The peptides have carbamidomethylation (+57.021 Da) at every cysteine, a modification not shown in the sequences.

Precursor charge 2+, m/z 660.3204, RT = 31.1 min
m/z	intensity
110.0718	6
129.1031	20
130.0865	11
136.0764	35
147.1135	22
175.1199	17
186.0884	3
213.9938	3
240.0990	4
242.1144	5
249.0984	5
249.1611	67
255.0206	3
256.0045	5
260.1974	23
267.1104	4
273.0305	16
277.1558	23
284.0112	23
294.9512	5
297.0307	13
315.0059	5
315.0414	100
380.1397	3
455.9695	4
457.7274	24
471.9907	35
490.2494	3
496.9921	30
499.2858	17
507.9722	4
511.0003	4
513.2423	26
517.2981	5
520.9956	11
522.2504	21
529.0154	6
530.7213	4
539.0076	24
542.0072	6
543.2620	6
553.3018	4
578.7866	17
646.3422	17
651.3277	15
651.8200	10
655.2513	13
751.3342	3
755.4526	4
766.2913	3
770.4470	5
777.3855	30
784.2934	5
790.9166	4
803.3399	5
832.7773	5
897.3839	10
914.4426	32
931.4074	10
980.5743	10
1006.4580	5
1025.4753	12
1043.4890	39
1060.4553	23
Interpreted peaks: imm. H 110.0718, y1-H2O 129.1031, y1-NH3 130.0865, imm. Y 136.0764, y1 147.1135, a2 249.1611, y2 260.1974, internal Q[Deamidated]H 267.1104, b2 277.1558, y7²⁺ 457.7274, y4-H2O 499.2858, y8-H2O²⁺ 513.2423, y4 517.2981, y8²⁺ 522.2504, b8²⁺ 530.7213, b4 543.2620, y9²⁺ 578.7866, y5 646.3422, y6 777.3855, b6 803.3399, y7 914.4426, b7 931.4074, y8-H2O 1025.4753, y8 1043.4890, b8 1060.4553
Proposed sequence: YIQ[Deamidated]HMEQELK - confident
Elemental formula: C58H90N14O19S
Calculated monoisotopic mass: 1318.6227 Da
Share of listed intensity explained: 54%
Bonds covered: 9 of 9
From protein: E3 ubiquitin-protein ligase RNF25 (RNF25, Q96BH1)
Species: Homo sapiens
Residues whose order the peaks leave open: none

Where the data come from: The sample material stems from Homo sapiens. Enzyme used for proteolysis: trypsin. Fragmentation mode: HCD.